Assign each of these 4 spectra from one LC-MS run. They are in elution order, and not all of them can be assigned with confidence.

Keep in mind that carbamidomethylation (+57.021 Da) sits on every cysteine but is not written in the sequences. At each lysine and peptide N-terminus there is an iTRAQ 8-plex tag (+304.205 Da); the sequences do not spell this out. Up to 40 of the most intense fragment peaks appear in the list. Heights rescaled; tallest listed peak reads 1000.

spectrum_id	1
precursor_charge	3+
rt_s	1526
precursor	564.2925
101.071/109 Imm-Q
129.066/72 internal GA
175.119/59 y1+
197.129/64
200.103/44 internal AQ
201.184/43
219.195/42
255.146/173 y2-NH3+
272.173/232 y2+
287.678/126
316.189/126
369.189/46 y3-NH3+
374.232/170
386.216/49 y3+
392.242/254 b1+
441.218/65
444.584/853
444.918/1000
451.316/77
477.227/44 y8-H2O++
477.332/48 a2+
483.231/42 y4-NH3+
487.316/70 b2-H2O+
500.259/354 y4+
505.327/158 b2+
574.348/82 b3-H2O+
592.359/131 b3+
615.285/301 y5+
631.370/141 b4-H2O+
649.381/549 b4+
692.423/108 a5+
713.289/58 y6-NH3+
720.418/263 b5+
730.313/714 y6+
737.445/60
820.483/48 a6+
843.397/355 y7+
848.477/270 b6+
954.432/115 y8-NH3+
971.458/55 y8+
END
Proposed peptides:
- SLSGAQIDDNNPR (prob. 0.99)

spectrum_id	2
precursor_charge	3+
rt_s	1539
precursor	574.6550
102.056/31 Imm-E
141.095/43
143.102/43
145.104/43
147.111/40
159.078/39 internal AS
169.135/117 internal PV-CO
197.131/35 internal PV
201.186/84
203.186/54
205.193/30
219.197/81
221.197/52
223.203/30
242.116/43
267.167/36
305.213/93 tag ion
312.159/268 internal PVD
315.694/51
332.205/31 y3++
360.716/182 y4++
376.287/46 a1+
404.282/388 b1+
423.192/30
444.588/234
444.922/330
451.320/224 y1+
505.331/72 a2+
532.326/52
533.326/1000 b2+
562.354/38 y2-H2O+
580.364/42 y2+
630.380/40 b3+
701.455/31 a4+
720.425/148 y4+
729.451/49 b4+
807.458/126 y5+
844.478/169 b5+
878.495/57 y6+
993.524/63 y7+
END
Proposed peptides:
- VEPVDASGT(-h2o)EK (prob. 0.85)

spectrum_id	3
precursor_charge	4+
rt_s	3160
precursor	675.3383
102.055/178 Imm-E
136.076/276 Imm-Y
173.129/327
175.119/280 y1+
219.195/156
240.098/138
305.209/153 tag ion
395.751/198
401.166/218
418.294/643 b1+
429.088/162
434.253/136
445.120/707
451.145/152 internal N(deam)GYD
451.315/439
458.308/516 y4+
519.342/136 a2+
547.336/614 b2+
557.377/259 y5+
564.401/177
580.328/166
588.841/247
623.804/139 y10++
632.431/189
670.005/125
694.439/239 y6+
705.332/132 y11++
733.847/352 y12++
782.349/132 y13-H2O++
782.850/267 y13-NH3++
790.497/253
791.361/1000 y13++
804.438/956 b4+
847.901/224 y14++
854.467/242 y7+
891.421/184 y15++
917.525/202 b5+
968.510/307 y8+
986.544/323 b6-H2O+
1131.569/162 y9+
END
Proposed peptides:
- LEEQLSIN(deam)GYDYNCHVGLIR (prob. 0.90)

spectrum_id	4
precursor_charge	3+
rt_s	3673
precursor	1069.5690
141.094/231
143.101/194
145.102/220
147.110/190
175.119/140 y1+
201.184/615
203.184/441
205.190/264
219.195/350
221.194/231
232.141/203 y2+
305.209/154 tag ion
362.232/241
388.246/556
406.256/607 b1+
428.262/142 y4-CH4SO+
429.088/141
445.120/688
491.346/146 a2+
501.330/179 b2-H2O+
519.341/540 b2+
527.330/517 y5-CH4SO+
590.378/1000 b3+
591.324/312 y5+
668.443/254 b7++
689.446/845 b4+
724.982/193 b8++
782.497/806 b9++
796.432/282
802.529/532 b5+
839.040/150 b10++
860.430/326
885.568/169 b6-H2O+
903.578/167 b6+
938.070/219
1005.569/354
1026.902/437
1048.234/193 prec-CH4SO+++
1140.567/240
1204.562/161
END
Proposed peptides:
- TLAVITKLDLMDAGTDAM(diox)DVLM(ox)GR (prob. 0.70)
- TLAVITKLDLM(ox)DAGTDAM(diox)DVLMGR (prob. 0.10)
The peaks do not settle the modification site.

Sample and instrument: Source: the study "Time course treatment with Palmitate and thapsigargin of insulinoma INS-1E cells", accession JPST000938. The sample was sourced from Rattus rattus. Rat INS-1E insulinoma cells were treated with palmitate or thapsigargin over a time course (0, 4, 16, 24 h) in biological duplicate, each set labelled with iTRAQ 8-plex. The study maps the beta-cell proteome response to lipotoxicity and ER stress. Sample conditions: material: INS-1E insulinoma cells; strain: INS-1E. The sample was digested using trypsin. Tandem mass spectra were obtained on LTQ Orbitrap Velos by means of HCD fragmentation.